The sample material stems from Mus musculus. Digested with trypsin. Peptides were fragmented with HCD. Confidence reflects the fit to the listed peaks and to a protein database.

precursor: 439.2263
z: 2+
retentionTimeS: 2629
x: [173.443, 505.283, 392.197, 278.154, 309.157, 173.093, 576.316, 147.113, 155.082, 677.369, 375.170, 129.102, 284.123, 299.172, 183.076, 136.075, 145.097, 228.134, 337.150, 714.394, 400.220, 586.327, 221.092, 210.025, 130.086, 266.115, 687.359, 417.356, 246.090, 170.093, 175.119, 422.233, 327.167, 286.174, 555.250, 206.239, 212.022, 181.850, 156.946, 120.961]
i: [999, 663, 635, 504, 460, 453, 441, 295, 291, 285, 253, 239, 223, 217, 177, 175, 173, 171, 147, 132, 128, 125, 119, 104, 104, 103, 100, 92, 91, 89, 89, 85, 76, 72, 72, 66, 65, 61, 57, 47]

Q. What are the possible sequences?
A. EATAINMK
Certainty: confident
Other contenders: -

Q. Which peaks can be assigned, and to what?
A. 129.102 -> y1-H2O+, 130.086 -> y1-NH3+, 147.113 -> y1+, 173.093 -> a2+, 183.076 -> b2-H2O+, 228.134 -> internal-IN, 246.090 -> internal-NM, 278.154 -> y2+, 284.123 -> b3-H2O+, 299.172 -> internal-AIN, 375.170 -> y3-NH3+, 392.197 -> y3+, 400.220 -> internal-TAIN, 505.283 -> y4+, 576.316 -> y5+, 677.369 -> y6+

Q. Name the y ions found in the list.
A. y1, y2, y3, y4, y5 and y6.

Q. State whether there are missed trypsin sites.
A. The peptide contains none.